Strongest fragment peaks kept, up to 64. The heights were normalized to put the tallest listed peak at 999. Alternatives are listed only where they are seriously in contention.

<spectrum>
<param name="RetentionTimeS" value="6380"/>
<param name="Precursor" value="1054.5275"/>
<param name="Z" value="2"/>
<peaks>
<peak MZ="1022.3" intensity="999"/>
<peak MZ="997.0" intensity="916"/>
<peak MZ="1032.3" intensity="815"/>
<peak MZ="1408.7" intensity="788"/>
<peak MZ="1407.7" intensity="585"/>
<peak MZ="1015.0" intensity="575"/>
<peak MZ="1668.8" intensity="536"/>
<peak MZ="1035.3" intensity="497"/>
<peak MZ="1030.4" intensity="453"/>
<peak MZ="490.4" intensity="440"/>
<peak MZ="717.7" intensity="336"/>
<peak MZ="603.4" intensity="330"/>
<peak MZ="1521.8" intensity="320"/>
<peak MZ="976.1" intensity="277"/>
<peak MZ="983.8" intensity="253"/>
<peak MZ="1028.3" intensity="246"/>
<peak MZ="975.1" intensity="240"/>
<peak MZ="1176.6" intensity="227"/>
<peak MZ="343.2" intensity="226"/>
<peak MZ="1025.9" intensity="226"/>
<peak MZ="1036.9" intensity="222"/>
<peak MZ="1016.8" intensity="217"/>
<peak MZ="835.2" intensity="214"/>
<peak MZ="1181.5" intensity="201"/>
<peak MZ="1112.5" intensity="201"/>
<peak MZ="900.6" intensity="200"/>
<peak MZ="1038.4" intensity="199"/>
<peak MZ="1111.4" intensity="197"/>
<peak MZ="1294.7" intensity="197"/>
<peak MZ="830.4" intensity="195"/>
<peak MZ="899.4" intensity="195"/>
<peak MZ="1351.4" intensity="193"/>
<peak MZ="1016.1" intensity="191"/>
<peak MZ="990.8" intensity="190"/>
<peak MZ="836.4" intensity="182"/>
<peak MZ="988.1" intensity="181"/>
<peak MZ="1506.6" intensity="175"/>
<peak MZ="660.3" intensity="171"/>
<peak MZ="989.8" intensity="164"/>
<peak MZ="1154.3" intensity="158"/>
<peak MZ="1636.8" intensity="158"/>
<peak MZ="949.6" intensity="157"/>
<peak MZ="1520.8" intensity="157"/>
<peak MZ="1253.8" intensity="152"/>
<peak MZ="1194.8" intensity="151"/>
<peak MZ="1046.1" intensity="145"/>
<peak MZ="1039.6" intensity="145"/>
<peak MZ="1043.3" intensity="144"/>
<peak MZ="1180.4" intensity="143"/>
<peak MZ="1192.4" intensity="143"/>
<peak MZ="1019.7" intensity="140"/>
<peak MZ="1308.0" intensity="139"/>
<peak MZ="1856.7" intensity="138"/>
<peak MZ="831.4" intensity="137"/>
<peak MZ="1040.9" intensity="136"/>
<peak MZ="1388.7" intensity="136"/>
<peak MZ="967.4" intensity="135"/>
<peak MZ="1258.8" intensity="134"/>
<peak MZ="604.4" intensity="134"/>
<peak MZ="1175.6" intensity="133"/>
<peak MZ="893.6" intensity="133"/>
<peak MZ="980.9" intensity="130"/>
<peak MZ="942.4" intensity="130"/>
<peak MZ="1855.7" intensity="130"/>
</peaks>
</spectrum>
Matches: {"[+229.1629]-LFIGGLS[+79.9663]FETTEESLR": "90%"}
Mods: a TMT 6/10/11-plex tag on the N-terminus and phosphorylation on S7 | Elemental formula: C89[13C]4H148N20[15N]O32P | Matched intensity: 14% | Backbone bonds with an ion: 4 of 15 | From protein: Heterogeneous nuclear ribonucleoproteins A2/B1 (HNRNPA2B1, P22626) | Residues: 23-38 | Precursor neutral mass: 2107.040 Da | Order not fixed by the main ion series: G5-R16
Ion assignments: b1 (343.2), b2 (490.4), b3 (603.4), b3+i (604.4), b4 (660.3), b7-H3PO4 (899.4), b9-H3PO4 (1175.6), y13-H3PO4 (1407.7), y14-H3PO4 (1520.8)

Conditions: Derived from Homo sapiens. Nuclear/cytosolic fractionation; LysC/trypsin digestion, TMT labelling and pooling, Fe-NTA phosphopeptide enrichment, high-pH reversed-phase fractionation (6 fractions); nanoLC on Accucore150 C18, Orbitrap Fusion Lumos, SPS-MS3 TMT. Conditions of this sample: strain: HEK293T; material: cells; extract: phosphopeptide enrichment (Fe-NTA); fraction: 6. Proteolysis was carried out with trypsin. Spectra from Orbitrap Fusion Lumos, fragmentation method CID. Fragment tolerance: 0.5 m/z.